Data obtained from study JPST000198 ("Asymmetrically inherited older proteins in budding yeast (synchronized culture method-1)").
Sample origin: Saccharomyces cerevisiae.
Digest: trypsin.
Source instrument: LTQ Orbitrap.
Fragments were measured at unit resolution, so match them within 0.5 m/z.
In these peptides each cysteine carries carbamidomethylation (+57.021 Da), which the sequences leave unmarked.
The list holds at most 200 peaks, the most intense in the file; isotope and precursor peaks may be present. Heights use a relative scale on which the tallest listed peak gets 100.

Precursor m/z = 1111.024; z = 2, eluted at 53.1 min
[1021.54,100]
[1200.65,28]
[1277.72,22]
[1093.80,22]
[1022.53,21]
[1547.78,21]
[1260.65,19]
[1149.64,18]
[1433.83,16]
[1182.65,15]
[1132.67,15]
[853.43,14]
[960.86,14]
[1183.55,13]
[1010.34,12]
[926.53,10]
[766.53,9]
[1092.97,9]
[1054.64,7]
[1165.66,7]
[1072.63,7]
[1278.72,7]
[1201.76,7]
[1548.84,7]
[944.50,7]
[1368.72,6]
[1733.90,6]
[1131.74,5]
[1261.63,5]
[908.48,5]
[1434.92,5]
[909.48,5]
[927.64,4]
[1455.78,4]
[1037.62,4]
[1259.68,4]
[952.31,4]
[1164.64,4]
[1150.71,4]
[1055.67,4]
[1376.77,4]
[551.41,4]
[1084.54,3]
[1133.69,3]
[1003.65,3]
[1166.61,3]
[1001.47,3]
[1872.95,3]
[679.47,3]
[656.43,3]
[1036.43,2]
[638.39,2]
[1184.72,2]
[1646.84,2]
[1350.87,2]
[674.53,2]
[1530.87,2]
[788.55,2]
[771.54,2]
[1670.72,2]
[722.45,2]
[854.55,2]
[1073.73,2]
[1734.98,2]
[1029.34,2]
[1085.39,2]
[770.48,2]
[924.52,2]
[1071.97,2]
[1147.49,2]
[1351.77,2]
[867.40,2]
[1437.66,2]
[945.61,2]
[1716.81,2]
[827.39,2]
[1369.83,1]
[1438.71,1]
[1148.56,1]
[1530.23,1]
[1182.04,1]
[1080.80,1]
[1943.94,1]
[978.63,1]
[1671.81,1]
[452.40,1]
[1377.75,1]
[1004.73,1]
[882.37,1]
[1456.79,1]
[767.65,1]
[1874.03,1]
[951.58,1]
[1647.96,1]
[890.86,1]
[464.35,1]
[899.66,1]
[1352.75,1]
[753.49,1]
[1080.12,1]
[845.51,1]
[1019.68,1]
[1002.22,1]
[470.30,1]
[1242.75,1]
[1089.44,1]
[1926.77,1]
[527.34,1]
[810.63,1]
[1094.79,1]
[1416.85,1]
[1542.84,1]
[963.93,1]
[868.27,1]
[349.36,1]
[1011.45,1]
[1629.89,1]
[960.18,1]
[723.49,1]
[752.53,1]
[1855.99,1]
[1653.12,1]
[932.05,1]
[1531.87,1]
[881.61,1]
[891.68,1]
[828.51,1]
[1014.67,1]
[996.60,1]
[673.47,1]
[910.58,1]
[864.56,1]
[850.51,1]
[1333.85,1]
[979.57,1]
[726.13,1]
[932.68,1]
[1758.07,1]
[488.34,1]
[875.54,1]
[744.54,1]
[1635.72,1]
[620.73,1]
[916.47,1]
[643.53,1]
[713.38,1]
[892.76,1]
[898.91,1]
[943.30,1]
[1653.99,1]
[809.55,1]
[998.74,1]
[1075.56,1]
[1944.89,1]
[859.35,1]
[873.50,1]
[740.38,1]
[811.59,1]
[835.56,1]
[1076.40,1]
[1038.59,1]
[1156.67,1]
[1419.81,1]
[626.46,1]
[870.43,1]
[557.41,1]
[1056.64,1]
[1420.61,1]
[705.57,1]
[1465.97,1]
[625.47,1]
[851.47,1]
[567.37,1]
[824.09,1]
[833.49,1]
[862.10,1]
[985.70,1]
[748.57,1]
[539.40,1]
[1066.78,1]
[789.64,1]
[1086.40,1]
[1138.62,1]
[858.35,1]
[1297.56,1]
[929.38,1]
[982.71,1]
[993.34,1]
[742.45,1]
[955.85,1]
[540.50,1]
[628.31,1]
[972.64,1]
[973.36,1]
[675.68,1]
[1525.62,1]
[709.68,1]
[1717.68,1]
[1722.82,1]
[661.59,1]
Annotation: 551.41 y5, 679.47 y6, 766.53 y7, 853.43 y8, 1021.54 y10, 1149.64 y11, 1277.72 y12, 1376.77 y13, 1433.83 y14, 1547.78 y15, 1646.84 y16, 1733.90 y17, 960.86 y19^2+, 1010.34 y20^2+, 674.53 b7, 788.55 b8, 944.50 b10, 1072.63 b11, 1200.65 b12, 1368.72 b14, 1455.78 b15, 1872.95 b19, 1003.65 y10-18, 1259.68 y12-18, 1260.65 y12-17, 656.43 b7-18, 771.54 b8-17, 926.53 b10-18, 1054.64 b11-18, 1182.65 b12-18, 1350.87 b14-18, 675.68 b7 M+1, 767.65 y7 M+1, 789.64 b8 M+1, 854.55 y8 M+1, 945.61 b10 M+1, 1004.73 y10-18 M+1, 1022.53 y10 M+1, 1073.73 b11 M+1, 1150.71 y11 M+1, 1183.55 b12-18 M+1, 1201.76 b12 M+1, 1261.63 y12-17 M+1, 1278.72 y12 M+1, 1369.83 b14 M+1, 1377.75 y13 M+1, 1434.92 y14 M+1, 1456.79 b15 M+1, 1548.84 y15 M+1, 1647.96 y16 M+1, 1734.98 y17 M+1, 1874.03 b19 M+1
Putative peptide: TTVGESVNGVQQPASSQSDAMK
Probability: 0.99
Could also be: none in contention
Modifications: none; Formula: C89H149N27O37S; Monoisotopic mass: 2220.0328 Da; Bond coverage: 15 of 21; Protein's organism: Saccharomyces cerevisiae; Measured neutral mass: 2220.033 Da; Order not shown by the fragments: G4-E5, P13-A14, S18-D19, A20-K22